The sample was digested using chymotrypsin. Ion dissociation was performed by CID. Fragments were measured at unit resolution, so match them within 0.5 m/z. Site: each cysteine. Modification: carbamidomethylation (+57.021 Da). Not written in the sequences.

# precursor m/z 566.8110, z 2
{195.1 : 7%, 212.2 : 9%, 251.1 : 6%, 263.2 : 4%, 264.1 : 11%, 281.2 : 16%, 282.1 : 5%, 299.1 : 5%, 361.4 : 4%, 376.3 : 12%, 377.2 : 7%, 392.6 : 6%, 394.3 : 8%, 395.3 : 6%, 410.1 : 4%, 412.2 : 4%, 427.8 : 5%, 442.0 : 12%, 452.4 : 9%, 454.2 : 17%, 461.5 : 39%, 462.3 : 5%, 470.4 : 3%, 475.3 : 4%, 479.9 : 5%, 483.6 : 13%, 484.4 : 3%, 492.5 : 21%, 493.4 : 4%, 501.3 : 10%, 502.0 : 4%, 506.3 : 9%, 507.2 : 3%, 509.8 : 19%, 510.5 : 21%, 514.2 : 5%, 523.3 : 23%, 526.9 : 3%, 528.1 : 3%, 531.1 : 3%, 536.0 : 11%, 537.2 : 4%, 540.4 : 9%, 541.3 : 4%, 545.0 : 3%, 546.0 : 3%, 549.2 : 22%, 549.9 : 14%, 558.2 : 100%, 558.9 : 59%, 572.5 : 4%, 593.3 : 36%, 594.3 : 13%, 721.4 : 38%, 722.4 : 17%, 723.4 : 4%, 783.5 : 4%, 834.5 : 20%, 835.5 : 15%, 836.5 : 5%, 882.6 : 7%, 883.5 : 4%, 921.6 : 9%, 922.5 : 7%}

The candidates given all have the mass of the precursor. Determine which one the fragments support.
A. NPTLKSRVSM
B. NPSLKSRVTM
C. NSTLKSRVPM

Option: B; peptide: NPSLKSRVTM.

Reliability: 99%
Fragment annotation: 251.1 = y2 +TM, 506.3 = y4 +RV, 593.3 = y5 +S, 721.4 = y6 +K, 361.4 = y6^2, 834.5 = y7 +L, 921.6 = y8 +S, 461.5 = y8^2, 509.8 = y9^2 +P, 212.2 = b2 +NP, 299.1 = b3 +S, 412.2 = b4 +L, 540.4 = b5 +K, 783.5 = b7 +SR, 882.6 = b8 +V, 442.0 = b8^2, 492.5 = b9^2 +T, 452.4 = y8-H2O^2, 195.1 = b2-NH3, 281.2 = b3-H2O, 394.3 = b4-H2O, 523.3 = b5-NH3, 558.2 = p-H2O^2, 507.2 = y4 isotope, 541.3 = b5 isotope, 594.3 = y5 isotope, 722.4 = y6 isotope, 883.5 = b8 isotope, 922.5 = y8 isotope